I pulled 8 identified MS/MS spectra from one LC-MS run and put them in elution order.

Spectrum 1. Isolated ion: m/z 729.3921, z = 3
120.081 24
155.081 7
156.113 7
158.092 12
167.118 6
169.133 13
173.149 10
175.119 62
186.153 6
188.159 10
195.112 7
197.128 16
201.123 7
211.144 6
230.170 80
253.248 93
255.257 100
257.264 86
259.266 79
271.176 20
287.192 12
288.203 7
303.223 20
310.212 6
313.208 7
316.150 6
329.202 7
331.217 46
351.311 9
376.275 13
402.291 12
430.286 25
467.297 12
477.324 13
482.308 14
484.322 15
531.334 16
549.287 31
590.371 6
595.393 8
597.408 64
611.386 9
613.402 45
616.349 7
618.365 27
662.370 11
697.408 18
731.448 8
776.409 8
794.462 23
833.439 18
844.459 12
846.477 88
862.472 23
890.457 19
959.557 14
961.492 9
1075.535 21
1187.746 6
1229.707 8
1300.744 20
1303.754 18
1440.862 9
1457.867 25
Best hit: [+229.1629]-FGDLNGGANFVAPGYTK[+229.1629]
How sure: fairly high, 90%
Elemental formula: C95[13C]8H154N22[15N]2O28
Order not fixed by the main ion series: F1-D3, F10-A12, G14-Y15
Fragment ions:
120.081 24 F immonium
155.081 7 unknown
156.113 7 unknown
158.092 12 unknown
167.118 6 unknown
169.133 13 unknown
173.149 10 unknown
175.119 62 unknown
186.153 6 unknown
188.159 10 unknown
195.112 7 unknown
197.128 16 unknown
201.123 7 unknown
211.144 6 unknown
230.170 80 cleaved tag
253.248 93 unknown
255.257 100 unknown
257.264 86 unknown
259.266 79 unknown
271.176 20 unknown
287.192 12 unknown
288.203 7 unknown
303.223 20 unknown
310.212 6 unknown
313.208 7 unknown
316.150 6 unknown
329.202 7 unknown
331.217 46 unknown
351.311 9 unknown
376.275 13 y1
402.291 12 unknown
430.286 25 unknown
467.297 12 unknown
477.324 13 y2
482.308 14 unknown
484.322 15 unknown
531.334 16 unknown
549.287 31 b3
590.371 6 unknown
595.393 8 unknown
597.408 64 unknown
611.386 9 unknown
613.402 45 unknown
616.349 7 unknown
618.365 27 unknown
662.370 11 b4
697.408 18 y4
731.448 8 unknown
776.409 8 b5
794.462 23 y5
833.439 18 b6
844.459 12 unknown
846.477 88 unknown
862.472 23 unknown
890.457 19 b7
959.557 14 unknown
961.492 9 b8
1075.535 21 b9
1187.746 6 unknown
1229.707 8 unknown
1300.744 20 unknown
1303.754 18 unknown
1440.862 9 unknown
1457.867 25 unknown

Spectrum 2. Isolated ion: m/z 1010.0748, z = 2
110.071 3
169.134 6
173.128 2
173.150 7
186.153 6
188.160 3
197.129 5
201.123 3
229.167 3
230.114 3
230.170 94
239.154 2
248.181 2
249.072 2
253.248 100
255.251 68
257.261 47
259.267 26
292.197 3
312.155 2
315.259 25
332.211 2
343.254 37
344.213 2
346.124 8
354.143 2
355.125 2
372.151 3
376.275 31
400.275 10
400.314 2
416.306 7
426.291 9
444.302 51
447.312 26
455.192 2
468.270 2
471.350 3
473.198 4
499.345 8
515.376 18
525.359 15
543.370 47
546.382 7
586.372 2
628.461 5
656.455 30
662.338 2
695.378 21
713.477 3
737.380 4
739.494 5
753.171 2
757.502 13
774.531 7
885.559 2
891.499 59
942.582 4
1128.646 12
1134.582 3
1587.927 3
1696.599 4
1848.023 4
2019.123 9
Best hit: [+229.1629]-ITVITQGADPVC[+45.9877]VAK[+229.1629]
How sure: fairly high, 90%
Fragment ions:
110.071 3 unknown
169.134 6 int(PV-CO)
173.128 2 int(TV-CO)
173.150 7 unknown
186.153 6 unknown
188.160 3 unknown
197.129 5 int(PV)
201.123 3 int(TV)
229.167 3 unknown
230.114 3 int(TQ)
230.170 94 cleaved tag
239.154 2 unknown
248.181 2 unknown
249.072 2 int(VC[+45.9877])
253.248 100 unknown
255.251 68 unknown
257.261 47 unknown
259.267 26 unknown
292.197 3 unknown
312.155 2 int(DPV)
315.259 25 a1
332.211 2 unknown
343.254 37 b1
344.213 2 unknown
346.124 8 int(PVC[+45.9877])
354.143 2 unknown
355.125 2 unknown
372.151 3 int(QGAD)
376.275 31 y1
400.275 10 unknown
400.314 2 unknown
416.306 7 a2
426.291 9 b2-H2O
444.302 51 b2
447.312 26 y2
455.192 2 unknown
468.270 2 unknown
471.350 3 unknown
473.198 4 unknown
499.345 8 unknown
515.376 18 a3
525.359 15 b3-H2O
543.370 47 b3
546.382 7 y3
586.372 2 unknown
628.461 5 a4
656.455 30 b4
662.338 2 unknown
695.378 21 y4
713.477 3 unknown
737.380 4 unknown
739.494 5 b5-H2O
753.171 2 unknown
757.502 13 b5
774.531 7 unknown
885.559 2 b6
891.499 59 y6
942.582 4 b7
1128.646 12 b9
1134.582 3 y9
1587.927 3 unknown
1696.599 4 unknown
1848.023 4 unknown
2019.123 9 unknown

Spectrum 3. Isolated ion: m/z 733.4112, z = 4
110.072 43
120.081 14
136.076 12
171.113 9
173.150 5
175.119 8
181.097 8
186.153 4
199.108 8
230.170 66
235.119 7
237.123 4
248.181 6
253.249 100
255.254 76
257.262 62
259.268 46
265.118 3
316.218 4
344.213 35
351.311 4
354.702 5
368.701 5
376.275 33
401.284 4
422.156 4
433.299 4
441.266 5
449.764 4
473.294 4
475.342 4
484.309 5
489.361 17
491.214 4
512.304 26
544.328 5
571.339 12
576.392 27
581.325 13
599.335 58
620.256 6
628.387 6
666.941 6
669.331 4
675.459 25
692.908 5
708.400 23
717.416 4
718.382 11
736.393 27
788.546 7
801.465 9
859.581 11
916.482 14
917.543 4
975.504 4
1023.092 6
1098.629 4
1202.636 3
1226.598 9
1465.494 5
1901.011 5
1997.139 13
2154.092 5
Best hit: [+229.1629]-NPASHPTYEEMIK[+229.1629]DAIVSLK[+229.1629]
How sure: high, 99%
Elemental formula: C123[13C]12H219N28[15N]3O38S
Order not fixed by the main ion series: P6-T7, E10-D14
Fragment ions:
110.072 43 H immonium
120.081 14 unknown
136.076 12 Y immonium
171.113 9 int(PT-CO)
173.150 5 unknown
175.119 8 unknown
181.097 8 int(PT-H2O)
186.153 4 unknown
199.108 8 int(PT)
230.170 66 cleaved tag
235.119 7 int(HP)
237.123 4 int(TY-CO)
248.181 6 unknown
253.249 100 unknown
255.254 76 unknown
257.262 62 unknown
259.268 46 unknown
265.118 3 int(TY)
316.218 4 a1
344.213 35 b1
351.311 4 unknown
354.702 5 unknown
368.701 5 b5++
376.275 33 y1
401.284 4 unknown
422.156 4 int(YEE)
433.299 4 unknown
441.266 5 b2
449.764 4 unknown
473.294 4 int(K[+229.1629]D)
475.342 4 unknown
484.309 5 a3
489.361 17 y2
491.214 4 int(PTYE)
512.304 26 b3
544.328 5 int(K[+229.1629]DA)
571.339 12 a4
576.392 27 y3
581.325 13 b4-H2O
599.335 58 b4
620.256 6 int(PTYEE)
628.387 6 unknown
666.941 6 unknown
669.331 4 unknown
675.459 25 y4
692.908 5 unknown
708.400 23 a5
717.416 4 int(MIK[+229.1629]D)
718.382 11 b5-H2O
736.393 27 b5
788.546 7 y5
801.465 9 unknown
859.581 11 y6
916.482 14 b7-H2O
917.543 4 y12++
975.504 4 unknown
1023.092 6 unknown
1098.629 4 unknown
1202.636 3 unknown
1226.598 9 b9
1465.494 5 unknown
1901.011 5 unknown
1997.139 13 y13
2154.092 5 unknown

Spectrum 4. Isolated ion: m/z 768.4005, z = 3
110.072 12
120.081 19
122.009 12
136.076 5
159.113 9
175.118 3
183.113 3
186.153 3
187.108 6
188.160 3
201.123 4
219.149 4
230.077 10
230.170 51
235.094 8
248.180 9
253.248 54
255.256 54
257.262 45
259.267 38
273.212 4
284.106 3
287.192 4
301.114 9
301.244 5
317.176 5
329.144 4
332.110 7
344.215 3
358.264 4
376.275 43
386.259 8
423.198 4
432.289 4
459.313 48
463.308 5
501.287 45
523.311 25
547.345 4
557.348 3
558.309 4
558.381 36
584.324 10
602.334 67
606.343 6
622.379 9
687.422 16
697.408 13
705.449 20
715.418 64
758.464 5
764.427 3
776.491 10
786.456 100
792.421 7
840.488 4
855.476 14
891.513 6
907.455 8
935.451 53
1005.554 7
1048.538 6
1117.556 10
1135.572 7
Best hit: [+229.1629]-GVDTIAC[+45.9877]ISVNDAFVM[+15.9949]K[+229.1629]
How sure: fairly high, 90%
Fragment ions:
110.072 12 unknown
120.081 19 F immonium
122.009 12 unknown
136.076 5 unknown
159.113 9 int(SV-CO)
175.118 3 unknown
183.113 3 int(IS-H2O)
186.153 3 unknown
187.108 6 int(SV)
188.160 3 unknown
201.123 4 int(IS)
219.149 4 unknown
230.077 10 int(ND)
230.170 51 cleaved tag
235.094 8 unknown
248.180 9 unknown
253.248 54 unknown
255.256 54 unknown
257.262 45 unknown
259.267 38 unknown
273.212 4 unknown
284.106 3 unknown
287.192 4 b1
301.114 9 int(NDA)
301.244 5 unknown
317.176 5 unknown
329.144 4 int(VND)
332.110 7 unknown
344.215 3 unknown
358.264 4 a2
376.275 43 y1
386.259 8 b2
423.198 4 unknown
432.289 4 unknown
459.313 48 y2-CH4SO
463.308 5 unknown
501.287 45 b3
523.311 25 y2
547.345 4 unknown
557.348 3 unknown
558.309 4 unknown
558.381 36 y3-CH4SO
584.324 10 b4-H2O
602.334 67 b4
606.343 6 unknown
622.379 9 y3
687.422 16 a5
697.408 13 b5-H2O
705.449 20 y4-CH4SO
715.418 64 b5
758.464 5 a6
764.427 3 unknown
776.491 10 y5-CH4SO
786.456 100 b6
792.421 7 unknown
840.488 4 y5
855.476 14 unknown
891.513 6 y6-CH4SO
907.455 8 a7
935.451 53 b7
1005.554 7 y7-CH4SO
1048.538 6 b8
1117.556 10 b9-H2O
1135.572 7 b9

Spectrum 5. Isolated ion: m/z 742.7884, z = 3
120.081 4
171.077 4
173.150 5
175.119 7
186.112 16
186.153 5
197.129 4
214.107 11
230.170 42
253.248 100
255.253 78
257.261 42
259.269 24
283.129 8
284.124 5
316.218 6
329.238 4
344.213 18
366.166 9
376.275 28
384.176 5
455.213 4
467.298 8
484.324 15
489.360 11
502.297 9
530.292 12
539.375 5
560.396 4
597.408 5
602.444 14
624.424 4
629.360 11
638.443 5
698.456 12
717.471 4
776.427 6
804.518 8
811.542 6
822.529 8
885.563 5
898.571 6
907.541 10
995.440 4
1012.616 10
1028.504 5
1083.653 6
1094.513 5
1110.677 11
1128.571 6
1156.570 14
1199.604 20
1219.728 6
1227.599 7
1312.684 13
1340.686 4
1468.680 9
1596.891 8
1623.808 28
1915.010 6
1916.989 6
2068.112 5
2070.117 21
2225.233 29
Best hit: [+229.1629]-VPIVTTVNGALATAEAIK[+229.1629]
How sure: fairly high, 90%
Elemental formula: C95[13C]8H178N22[15N]2O29
Order not fixed by the main ion series: P2-I3, T5-G9, A10-E15
Fragment ions:
120.081 4 unknown
171.077 4 unknown
173.150 5 unknown
175.119 7 unknown
186.112 16 unknown
186.153 5 unknown
197.129 4 unknown
214.107 11 unknown
230.170 42 cleaved tag
253.248 100 unknown
255.253 78 unknown
257.261 42 unknown
259.269 24 unknown
283.129 8 unknown
284.124 5 unknown
316.218 6 unknown
329.238 4 b1
344.213 18 unknown
366.166 9 unknown
376.275 28 y1
384.176 5 unknown
455.213 4 unknown
467.298 8 unknown
484.324 15 unknown
489.360 11 y2
502.297 9 unknown
530.292 12 unknown
539.375 5 b3
560.396 4 y3
597.408 5 unknown
602.444 14 unknown
624.424 4 unknown
629.360 11 unknown
638.443 5 b4
698.456 12 unknown
717.471 4 unknown
776.427 6 unknown
804.518 8 unknown
811.542 6 unknown
822.529 8 b6-H2O
885.563 5 unknown
898.571 6 unknown
907.541 10 unknown
995.440 4 unknown
1012.616 10 unknown
1028.504 5 unknown
1083.653 6 unknown
1094.513 5 unknown
1110.677 11 b9
1128.571 6 unknown
1156.570 14 unknown
1199.604 20 unknown
1219.728 6 unknown
1227.599 7 unknown
1312.684 13 unknown
1340.686 4 unknown
1468.680 9 unknown
1596.891 8 unknown
1623.808 28 unknown
1915.010 6 unknown
1916.989 6 unknown
2068.112 5 unknown
2070.117 21 unknown
2225.233 29 unknown

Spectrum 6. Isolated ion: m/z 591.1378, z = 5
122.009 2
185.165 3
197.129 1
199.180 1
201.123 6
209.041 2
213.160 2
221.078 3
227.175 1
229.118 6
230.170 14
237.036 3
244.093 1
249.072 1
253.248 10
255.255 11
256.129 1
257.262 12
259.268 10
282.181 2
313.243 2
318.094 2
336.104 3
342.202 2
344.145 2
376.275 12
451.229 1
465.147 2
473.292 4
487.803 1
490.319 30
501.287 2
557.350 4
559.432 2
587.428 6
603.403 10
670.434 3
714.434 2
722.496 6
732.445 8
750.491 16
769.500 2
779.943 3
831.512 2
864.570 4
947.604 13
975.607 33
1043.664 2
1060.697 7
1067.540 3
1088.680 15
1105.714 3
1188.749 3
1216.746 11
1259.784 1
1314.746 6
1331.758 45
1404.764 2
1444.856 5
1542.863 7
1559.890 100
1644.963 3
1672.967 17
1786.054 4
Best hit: [+229.1629]-K[+229.1629]YPQLQDLDILVSC[+45.9877]VEINK[+229.1629]
How sure: fairly high, 90%
Fragment ions:
122.009 2 unknown
185.165 3 int(LV-CO)
197.129 1 unknown
199.180 1 int(IL-CO)
201.123 6 int(DL-CO)
209.041 2 int(SC[+45.9877]-CO)
213.160 2 int(LV)
221.078 3 int(C[+45.9877]V-CO)
227.175 1 int(IL)
229.118 6 int(DL)
230.170 14 cleaved tag
237.036 3 int(SC[+45.9877])
244.093 1 int(QD)
249.072 1 int(C[+45.9877]V)
253.248 10 unknown
255.255 11 unknown
256.129 1 unknown
257.262 12 unknown
259.268 10 unknown
282.181 2 unknown
313.243 2 unknown
318.094 2 int(VSC[+45.9877]-H2O)
336.104 3 int(VSC[+45.9877])
342.202 2 int(LDI)
344.145 2 int(DLD)
376.275 12 y1
451.229 1 unknown
465.147 2 int(SC[+45.9877]VE)
473.292 4 y2-NH3
487.803 1 unknown
490.319 30 y2
501.287 2 unknown
557.350 4 unknown
559.432 2 a1
587.428 6 b1
603.403 10 y3
670.434 3 unknown
714.434 2 y4-H2O
722.496 6 a2
732.445 8 y4
750.491 16 b2
769.500 2 unknown
779.943 3 unknown
831.512 2 y5
864.570 4 unknown
947.604 13 a4
975.607 33 b4
1043.664 2 unknown
1060.697 7 a5
1067.540 3 y7
1088.680 15 b5
1105.714 3 unknown
1188.749 3 a6
1216.746 11 b6
1259.784 1 unknown
1314.746 6 b7-NH3
1331.758 45 unknown
1404.764 2 unknown
1444.856 5 b8
1542.863 7 b9-NH3
1559.890 100 b9
1644.963 3 a10
1672.967 17 b10
1786.054 4 b11

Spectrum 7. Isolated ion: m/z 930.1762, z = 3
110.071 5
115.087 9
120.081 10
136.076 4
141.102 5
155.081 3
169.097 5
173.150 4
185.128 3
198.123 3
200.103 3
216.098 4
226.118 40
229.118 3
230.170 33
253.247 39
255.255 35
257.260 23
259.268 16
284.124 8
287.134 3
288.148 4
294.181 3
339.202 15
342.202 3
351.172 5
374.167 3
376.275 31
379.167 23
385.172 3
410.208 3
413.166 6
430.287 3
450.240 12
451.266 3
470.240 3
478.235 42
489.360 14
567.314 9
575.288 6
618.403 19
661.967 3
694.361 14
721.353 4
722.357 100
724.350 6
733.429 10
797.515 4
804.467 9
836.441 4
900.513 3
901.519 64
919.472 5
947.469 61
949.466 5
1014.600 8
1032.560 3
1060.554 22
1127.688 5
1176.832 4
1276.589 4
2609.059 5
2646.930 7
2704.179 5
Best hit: [+229.1629]-C[+45.9877]VPFPQILDSSQALLPADELK[+229.1629]
How sure: fairly high, 90%
Fragment ions:
110.071 5 unknown
115.087 9 unknown
120.081 10 F immonium
136.076 4 unknown
141.102 5 int(PA-CO)
155.081 3 unknown
169.097 5 int(PA)
173.150 4 unknown
185.128 3 int(AL)
198.123 3 int(PQ-CO)
200.103 3 int(QA)
216.098 4 int(SQ)
226.118 40 int(PQ)
229.118 3 int(LD)
230.170 33 cleaved tag
253.247 39 unknown
255.255 35 unknown
257.260 23 unknown
259.268 16 unknown
284.124 8 int(PAD)
287.134 3 int(SQA)
288.148 4 unknown
294.181 3 unknown
339.202 15 int(PQI)
342.202 3 int(ILD)
351.172 5 a1
374.167 3 int(SSQA)
376.275 31 y1
379.167 23 b1
385.172 3 unknown
410.208 3 unknown
413.166 6 int(PADE)
430.287 3 unknown
450.240 12 a2
451.266 3 y6++
470.240 3 int(PFPQ)
478.235 42 b2
489.360 14 y2
567.314 9 int(PQILD)
575.288 6 b3
618.403 19 y3
661.967 3 unknown
694.361 14 a4
721.353 4 unknown
722.357 100 b4
724.350 6 unknown
733.429 10 y4
797.515 4 unknown
804.467 9 y5
836.441 4 unknown
900.513 3 unknown
901.519 64 y6
919.472 5 a6
947.469 61 b6
949.466 5 unknown
1014.600 8 y7
1032.560 3 a7
1060.554 22 b7
1127.688 5 y8
1176.832 4 unknown
1276.589 4 unknown
2609.059 5 unknown
2646.930 7 unknown
2704.179 5 unknown

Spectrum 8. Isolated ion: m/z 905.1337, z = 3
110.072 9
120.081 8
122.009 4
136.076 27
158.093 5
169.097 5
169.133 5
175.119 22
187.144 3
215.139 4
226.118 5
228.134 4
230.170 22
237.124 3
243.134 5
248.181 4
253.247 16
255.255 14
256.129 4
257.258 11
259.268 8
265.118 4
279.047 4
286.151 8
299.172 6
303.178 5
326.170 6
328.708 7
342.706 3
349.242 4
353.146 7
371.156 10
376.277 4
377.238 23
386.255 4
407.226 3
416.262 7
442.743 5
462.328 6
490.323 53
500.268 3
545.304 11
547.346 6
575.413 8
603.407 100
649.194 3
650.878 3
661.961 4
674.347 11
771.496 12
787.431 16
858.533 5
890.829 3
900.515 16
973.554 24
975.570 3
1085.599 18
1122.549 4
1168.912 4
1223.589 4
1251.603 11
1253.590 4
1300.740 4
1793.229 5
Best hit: [+229.1629]-FLLPASDC[+45.9877]EYTLNALLEELQR
How sure: fairly high, 90%
Fragment ions:
110.072 9 unknown
120.081 8 F immonium
122.009 4 unknown
136.076 27 Y immonium
158.093 5 y1-NH3
169.097 5 int(PA)
169.133 5 unknown
175.119 22 y1
187.144 3 int(TL-CO)
215.139 4 int(TL)
226.118 5 unknown
228.134 4 int(LN)
230.170 22 cleaved tag
237.124 3 int(YT-CO)
243.134 5 int(LE)
248.181 4 unknown
253.247 16 unknown
255.255 14 unknown
256.129 4 int(PAS)
257.258 11 unknown
259.268 8 unknown
265.118 4 int(YT)
279.047 4 int(C[+45.9877]E)
286.151 8 y2-NH3
299.172 6 int(LNA)
303.178 5 y2
326.170 6 unknown
328.708 7 unknown
342.706 3 unknown
349.242 4 a1
353.146 7 unknown
371.156 10 int(PASD)
376.277 4 unknown
377.238 23 b1
386.255 4 unknown
407.226 3 unknown
416.262 7 y3
442.743 5 unknown
462.328 6 a2
490.323 53 b2
500.268 3 unknown
545.304 11 y4
547.346 6 unknown
575.413 8 a3
603.407 100 b3
649.194 3 int(PASDC[+45.9877]E)
650.878 3 unknown
661.961 4 unknown
674.347 11 y5
771.496 12 b5
787.431 16 y6
858.533 5 b6
890.829 3 unknown
900.515 16 y7
973.554 24 b7
975.570 3 unknown
1085.599 18 y9
1122.549 4 b8
1168.912 4 unknown
1223.589 4 unknown
1251.603 11 b9
1253.590 4 unknown
1300.740 4 unknown
1793.229 5 unknown

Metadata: Source species: Lathyrus oleraceus subsp. oleraceus. Conditions of this sample: material: seed protein isolate. Protease used: trypsin. Acquisition instrument: Q Exactive.